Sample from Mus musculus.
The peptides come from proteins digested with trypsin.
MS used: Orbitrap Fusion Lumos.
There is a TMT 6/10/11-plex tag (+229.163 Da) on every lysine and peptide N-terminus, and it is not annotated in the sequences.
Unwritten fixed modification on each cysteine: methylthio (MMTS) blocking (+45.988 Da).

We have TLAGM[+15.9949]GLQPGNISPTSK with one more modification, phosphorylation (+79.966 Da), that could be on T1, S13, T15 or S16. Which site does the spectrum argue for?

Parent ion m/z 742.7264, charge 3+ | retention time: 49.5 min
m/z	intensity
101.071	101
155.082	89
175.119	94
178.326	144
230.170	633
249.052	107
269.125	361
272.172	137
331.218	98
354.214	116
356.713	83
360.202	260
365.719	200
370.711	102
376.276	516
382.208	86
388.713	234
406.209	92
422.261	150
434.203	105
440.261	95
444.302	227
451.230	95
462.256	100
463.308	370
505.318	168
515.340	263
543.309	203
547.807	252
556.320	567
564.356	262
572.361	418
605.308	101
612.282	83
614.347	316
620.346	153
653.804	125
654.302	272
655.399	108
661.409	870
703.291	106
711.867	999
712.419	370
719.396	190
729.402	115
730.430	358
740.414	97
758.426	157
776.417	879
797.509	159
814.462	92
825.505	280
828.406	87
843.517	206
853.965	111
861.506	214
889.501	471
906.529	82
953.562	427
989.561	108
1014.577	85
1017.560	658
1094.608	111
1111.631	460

y3 at 564.356 and y4 at 661.409 will fit S13 but will not fit T15. Placement on S13 fits y2 at 463.308, y3 at 564.356 and y4 at 661.409; placement on S16 does not. b6 at 776.417, b7 at 889.501 and b8 at 1017.560 can be matched with the modification on S13, but not with it on T1. The modification sits at S13, so the peptide is TLAGM[+15.9949]GLQPGNIS[+79.9663]PTSK.

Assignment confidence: confident, 99%
Peak labels: y1 (376.276), y2 (463.308), y3 (564.356), y4 (661.409), y5 (828.406), y9++ (605.308), b1 (331.218), b2 (444.302), b3 (515.340), b4 (572.361), b5 (719.396), b6 (776.417), b7 (889.501), b8 (1017.560), y5-H3PO4 (730.430), y5-H3PO4++ (365.719), y6-H3PO4 (843.517), y6-H3PO4++ (422.261), y8-H3PO4 (1014.577), y9-H3PO4 (1111.631), y9-H3PO4++ (556.320), y10-H3PO4++ (620.346), b5-CH4SO (655.399), b6-CH4SO (712.419), b7-CH4SO (825.505), b8-CH4SO (953.562), a7 (861.506), a8 (989.561), PG internal (155.082), PGN internal (269.125), PGNI internal (382.208), immonium Q (101.071), tag ion (230.170)